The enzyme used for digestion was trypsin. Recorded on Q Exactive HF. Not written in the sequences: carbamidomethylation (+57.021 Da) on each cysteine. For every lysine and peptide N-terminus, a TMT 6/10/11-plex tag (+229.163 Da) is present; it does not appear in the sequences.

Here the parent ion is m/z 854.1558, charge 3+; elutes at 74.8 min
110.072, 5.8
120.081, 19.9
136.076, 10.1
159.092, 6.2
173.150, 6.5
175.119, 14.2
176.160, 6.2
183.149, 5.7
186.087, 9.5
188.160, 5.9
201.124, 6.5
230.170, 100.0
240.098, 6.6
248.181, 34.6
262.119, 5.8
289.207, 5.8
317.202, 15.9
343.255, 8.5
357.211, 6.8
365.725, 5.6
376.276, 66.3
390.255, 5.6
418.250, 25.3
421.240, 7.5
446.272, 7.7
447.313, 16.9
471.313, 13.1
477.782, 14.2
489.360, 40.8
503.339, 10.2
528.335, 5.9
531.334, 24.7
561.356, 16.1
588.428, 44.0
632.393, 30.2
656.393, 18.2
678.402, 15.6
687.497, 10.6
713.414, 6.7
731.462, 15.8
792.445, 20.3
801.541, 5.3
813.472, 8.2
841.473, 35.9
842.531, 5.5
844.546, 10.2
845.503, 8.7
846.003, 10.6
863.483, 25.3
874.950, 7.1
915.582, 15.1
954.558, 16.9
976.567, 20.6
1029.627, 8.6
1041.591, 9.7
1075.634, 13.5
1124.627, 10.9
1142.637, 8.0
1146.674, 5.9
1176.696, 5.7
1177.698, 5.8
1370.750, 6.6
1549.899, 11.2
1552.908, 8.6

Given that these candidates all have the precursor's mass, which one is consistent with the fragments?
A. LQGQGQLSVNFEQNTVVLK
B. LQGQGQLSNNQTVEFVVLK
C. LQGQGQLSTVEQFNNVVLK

Best fit: C

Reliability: 0.99
Fragment assignments: 120.08: F immonium, 230.17: whole tag, 343.26: b1+, 376.28: y1+, 471.31: b2+, 489.36: y2+, 528.34: b3+, 588.43: y3+, 656.39: b4+, 687.50: y4+, 713.41: b5+, 801.54: y5+, 841.47: b6+, 915.58: y6+, 954.56: b7+, 1041.59: b8+, 1124.63: b9-H2O+, 1142.64: b9+, 1370.75: b11+
Another precursor seems to contribute: STLFNALVANAK (2+), giving 418.25: b2+, 447.31: y2+, 531.33: b3+, 561.36: y3+, 632.39: y4+, 678.40: b4+, 731.46: y5+, 792.45: b5+, 844.55: y6+, 863.48: b6+, 976.57: b7+, 1029.63: y8+, 1075.63: b8+, 1146.67: b9+, 1176.70: y9+